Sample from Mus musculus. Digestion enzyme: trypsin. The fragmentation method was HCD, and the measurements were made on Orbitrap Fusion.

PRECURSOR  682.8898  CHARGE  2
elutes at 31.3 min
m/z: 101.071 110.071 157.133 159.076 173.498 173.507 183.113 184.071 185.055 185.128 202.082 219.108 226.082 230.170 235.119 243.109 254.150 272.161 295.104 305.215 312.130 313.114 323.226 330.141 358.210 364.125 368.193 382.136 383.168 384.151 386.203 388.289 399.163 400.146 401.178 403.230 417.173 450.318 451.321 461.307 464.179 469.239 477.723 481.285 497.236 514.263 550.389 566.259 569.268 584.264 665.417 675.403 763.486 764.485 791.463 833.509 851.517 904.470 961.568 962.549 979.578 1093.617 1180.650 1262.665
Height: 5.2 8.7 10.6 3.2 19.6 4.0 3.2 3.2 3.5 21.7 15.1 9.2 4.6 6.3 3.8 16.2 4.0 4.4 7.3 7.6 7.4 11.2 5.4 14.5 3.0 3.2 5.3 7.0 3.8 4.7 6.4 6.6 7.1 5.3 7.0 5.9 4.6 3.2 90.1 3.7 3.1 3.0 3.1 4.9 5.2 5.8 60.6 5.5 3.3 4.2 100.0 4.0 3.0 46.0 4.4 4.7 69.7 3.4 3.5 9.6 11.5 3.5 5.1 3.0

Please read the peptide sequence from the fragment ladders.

The precursor ion at m/z 682.8898 carries charge 2+, so its neutral mass is 1363.765 Da.

y ions in order from the C-terminus, measured from water plus a proton (19.018):
y1 451.321: +432.303 = K(+304.21)
y2 550.389: +99.068 = V
y3 665.417: +115.028 = D
y4 764.485: +99.068 = V
y5 851.517: +87.032 = S
y6 979.578: +128.061 = Q
y7 1093.617: +114.039 = N
y8 1180.650: +87.033 = S
The gap from the last y ion to the whole peptide (MH+) is 184.12, which corresponds to a mass that would fit A + L/I

b ladder as read from the N-terminus, with a proton (1.007) as the base:
b2 185.128: +184.121 = a mass that would fit A + L/I
b3 272.161: +87.033 = S
b4 386.203: +114.042 = N
b5 514.263: +128.060 = Q

That gives (184.121 Da)SNQSVDVK(+304.21); these steps do not settle the rest.

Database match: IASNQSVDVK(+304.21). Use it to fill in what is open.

Gap 184.121 -> IA (184.121)
The whole peptide comes to 1363.763 Da, against 1363.765 measured.

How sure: firm
Explained peaks: y1 (451.32) | y2 (550.39) | y3 (665.42) | y4 (764.49) | y5 (851.52) | y6 (979.58) | y7 (1093.62) | y8 (1180.65) | b2 (185.13) | b3 (272.16) | b4 (386.20) | b5 (514.26) | y5-18 (833.51) | y6-18 (961.57) | y6-17 (962.55) | y6-18^2 (481.29) | b3-18 (254.15) | b4-18 (368.19) | b5-17 (497.24) | b6-17 (584.26) | a2 (157.13) | a4 (358.21) | internal AS (159.08) | internal SN-18 (184.07) | internal SN (202.08) | internal NQ (243.11) | internal SNQ-18 (312.13) | internal SNQ (330.14) | internal ASNQ (401.18) | internal SNQS (417.17) | Imm-Q (101.07) | intact tag (305.22)